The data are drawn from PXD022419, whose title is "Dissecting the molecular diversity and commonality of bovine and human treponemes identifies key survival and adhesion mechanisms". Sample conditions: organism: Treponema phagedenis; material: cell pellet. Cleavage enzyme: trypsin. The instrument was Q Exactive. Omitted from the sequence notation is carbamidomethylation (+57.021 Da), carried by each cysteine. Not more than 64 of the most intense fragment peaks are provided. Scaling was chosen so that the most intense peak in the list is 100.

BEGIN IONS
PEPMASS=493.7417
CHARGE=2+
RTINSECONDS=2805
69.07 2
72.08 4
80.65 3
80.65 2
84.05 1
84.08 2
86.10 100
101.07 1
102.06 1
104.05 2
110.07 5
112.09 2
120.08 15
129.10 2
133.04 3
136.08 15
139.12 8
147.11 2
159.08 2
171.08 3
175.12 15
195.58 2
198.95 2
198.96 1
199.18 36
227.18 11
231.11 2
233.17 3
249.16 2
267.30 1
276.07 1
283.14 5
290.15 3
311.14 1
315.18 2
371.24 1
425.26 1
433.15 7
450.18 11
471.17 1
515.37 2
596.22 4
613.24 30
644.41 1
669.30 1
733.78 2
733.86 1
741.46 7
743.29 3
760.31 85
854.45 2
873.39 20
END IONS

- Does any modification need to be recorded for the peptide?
  The answer is no.

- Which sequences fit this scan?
  ILFYCDR
ID confidence: confident
Lower-ranked matches: none in contention

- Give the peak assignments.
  {"175.12": "y1", "290.15": "y2", "450.18": "y3", "613.24": "y4", "760.31": "y5", "873.39": "y6", "227.18": "b2", "433.15": "y3-NH3", "596.22": "y4-NH3", "743.29": "y5-NH3", "199.18": "a2", "276.07": "int(CD)", "283.14": "int(FY-CO)", "311.14": "int(FY)", "471.17": "int(FYC)", "86.10": "Imm-L/I", "112.09": "Imm-R-NH3", "120.08": "Imm-F", "133.04": "Imm-C(cam)", "136.08": "Imm-Y"}

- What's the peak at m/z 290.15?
  Peak at m/z 290.15, assigned y2: the last 2 residues (DR), charge 1+.